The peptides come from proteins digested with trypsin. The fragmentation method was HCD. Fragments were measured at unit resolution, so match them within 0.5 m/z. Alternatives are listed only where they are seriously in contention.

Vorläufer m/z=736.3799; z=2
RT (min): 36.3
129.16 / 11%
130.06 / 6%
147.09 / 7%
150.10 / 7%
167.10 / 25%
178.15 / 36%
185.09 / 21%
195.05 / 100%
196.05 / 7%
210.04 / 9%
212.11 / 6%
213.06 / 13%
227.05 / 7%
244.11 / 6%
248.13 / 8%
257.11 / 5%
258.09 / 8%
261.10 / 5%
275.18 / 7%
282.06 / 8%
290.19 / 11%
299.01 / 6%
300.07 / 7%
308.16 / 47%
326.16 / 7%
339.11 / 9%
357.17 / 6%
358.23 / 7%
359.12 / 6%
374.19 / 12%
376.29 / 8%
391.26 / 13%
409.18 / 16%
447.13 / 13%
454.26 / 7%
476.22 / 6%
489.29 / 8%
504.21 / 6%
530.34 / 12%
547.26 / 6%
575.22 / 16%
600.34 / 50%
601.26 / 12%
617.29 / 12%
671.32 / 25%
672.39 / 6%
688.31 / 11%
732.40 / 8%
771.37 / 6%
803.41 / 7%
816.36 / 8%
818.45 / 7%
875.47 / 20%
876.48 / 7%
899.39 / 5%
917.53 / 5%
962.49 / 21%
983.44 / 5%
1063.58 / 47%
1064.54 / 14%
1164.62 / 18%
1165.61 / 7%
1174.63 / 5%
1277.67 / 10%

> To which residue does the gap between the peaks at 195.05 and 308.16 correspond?
The gap is 113.11, which matches leucine or isoleucine (L/I), residue mass 113.08.

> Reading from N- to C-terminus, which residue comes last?
The residue is lysine (K).

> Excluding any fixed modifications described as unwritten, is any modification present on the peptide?
None to report.

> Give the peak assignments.
147.09 is y1 +K; 248.13 is y2 +T; 376.29 is y3 +Q; 489.29 is y4 +L; 617.29 is y5 +Q; 732.40 is y6 +D; 803.41 is y7 +A; 1063.58 is y9 +PY; 1164.62 is y10 +T; 1277.67 is y11 +L; 195.05 is b2 +GH; 308.16 is b3 +L; 409.18 is b4 +T; 983.44 is b9; 129.16 is y1-H2O; 358.23 is y3-H2O; 600.34 is y5-NH3; 290.19 is b3-H2O; 391.26 is b4-H2O; 167.10 is a2; 601.26 is y5-NH3 M+1; 1064.54 is y9 M+1; 1165.61 is y10 M+1

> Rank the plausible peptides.
GHLTPYADQLQTK
Est. probability: 99%

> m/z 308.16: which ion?
The signal at m/z 308.16 is annotated b3: the first 3 residues (GHL), charge 1+.

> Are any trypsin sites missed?
Missed cleavages: none.

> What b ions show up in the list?
b2, b3, b4 and b9.

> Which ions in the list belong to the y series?
y1, y2, y3, y4, y5, y6, y7, y9, y10 and y11.